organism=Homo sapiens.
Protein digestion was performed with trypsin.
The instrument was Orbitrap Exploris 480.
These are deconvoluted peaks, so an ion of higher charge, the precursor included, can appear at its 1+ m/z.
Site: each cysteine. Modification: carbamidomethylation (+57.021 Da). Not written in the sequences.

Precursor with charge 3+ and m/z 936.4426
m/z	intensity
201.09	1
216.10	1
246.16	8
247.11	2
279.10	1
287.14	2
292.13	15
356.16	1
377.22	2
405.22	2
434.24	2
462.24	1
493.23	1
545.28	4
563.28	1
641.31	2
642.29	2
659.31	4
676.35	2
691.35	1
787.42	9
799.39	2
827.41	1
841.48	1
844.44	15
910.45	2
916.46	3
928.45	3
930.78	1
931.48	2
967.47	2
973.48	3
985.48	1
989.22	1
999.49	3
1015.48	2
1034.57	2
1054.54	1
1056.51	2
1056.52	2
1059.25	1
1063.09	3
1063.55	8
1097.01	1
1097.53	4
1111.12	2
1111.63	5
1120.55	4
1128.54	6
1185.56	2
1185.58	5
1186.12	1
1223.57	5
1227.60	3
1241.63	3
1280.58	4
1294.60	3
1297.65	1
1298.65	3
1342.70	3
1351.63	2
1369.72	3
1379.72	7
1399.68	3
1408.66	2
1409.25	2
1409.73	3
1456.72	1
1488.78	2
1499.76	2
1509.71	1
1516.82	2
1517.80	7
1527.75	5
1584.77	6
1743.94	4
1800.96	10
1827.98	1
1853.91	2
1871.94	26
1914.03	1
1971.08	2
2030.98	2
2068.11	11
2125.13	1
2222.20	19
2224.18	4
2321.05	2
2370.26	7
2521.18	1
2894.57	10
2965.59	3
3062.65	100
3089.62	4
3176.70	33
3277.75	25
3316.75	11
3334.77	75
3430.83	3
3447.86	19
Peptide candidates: not identified